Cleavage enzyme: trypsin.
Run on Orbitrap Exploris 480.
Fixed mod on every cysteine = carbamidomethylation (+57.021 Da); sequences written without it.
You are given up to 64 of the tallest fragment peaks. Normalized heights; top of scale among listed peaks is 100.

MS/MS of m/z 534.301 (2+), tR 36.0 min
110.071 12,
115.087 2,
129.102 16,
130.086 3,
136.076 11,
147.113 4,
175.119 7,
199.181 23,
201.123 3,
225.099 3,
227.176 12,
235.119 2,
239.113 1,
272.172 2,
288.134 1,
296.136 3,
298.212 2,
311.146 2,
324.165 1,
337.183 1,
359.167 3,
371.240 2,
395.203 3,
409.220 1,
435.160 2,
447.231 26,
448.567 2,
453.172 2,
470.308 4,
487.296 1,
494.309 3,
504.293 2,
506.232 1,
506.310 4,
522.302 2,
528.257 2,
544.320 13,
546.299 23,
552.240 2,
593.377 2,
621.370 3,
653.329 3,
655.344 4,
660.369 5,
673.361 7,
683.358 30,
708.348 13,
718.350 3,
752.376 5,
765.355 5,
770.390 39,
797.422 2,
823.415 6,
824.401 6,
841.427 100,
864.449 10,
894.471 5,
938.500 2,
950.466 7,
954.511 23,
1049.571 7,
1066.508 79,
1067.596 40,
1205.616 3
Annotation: y1 175.119, y4 447.231, y5 546.299, y6 683.358, y7 770.390, y8 841.427, y9 954.511, b2 227.176, b3 298.212, b5 522.302, b6 621.370, y7-H2O 752.376, y8-H2O 823.415, y8-NH3 824.401, b5-H2O 504.293, a2 199.181, a5 494.309, a6 593.377, p 1067.596, int SH 225.099, int ASH 296.136, int SHV 324.165, int ASHV 395.203, int IASH 409.220, immonium H 110.071
Best hit: LIASHVGTNR - 0.99
Modified residues: none | Cleavages seen: 7 of 9 | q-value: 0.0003 | Observed mass: 1066.587 Da